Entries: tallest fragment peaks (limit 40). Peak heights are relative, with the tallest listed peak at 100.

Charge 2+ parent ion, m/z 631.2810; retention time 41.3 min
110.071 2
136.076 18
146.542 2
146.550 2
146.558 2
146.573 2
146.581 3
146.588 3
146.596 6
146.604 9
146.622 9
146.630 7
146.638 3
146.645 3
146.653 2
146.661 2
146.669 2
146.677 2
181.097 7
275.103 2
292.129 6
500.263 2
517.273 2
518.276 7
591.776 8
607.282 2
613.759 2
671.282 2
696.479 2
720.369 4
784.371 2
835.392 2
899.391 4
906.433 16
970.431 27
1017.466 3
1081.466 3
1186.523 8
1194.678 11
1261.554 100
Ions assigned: y5+ (671.28), y6+ +I (784.37), y7+ +D (899.39), y8+ +A (970.43), b2+ +YQ (292.13), b9+ (1186.52), y5-CH4SO+ (607.28), y6-CH4SO+ (720.37), y7-CH4SO+ (835.39), y8-CH4SO+ (906.43), y9-NH3+ (1081.47), b2-NH3+ (275.10), prec+ (1261.55), Y immonium (136.08)
Sequence: YQADIERM[+15.9949]YG (very strong)
Chemical formula: C54H80N14O19S
Share of listed intensity explained: 66%
Bonds covered: 5 of 9
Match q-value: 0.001
Source protein: Fatty acid CoA ligase Acsl3 (ACSL3, O95573)
Measured neutral mass: 1260.547 Da
Order not fixed by the main ion series: Y1-Q2, E6-Y9

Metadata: Taxon: Homo sapiens. The peptides were not produced by a protease digestion step. Instrument used: Orbitrap Fusion.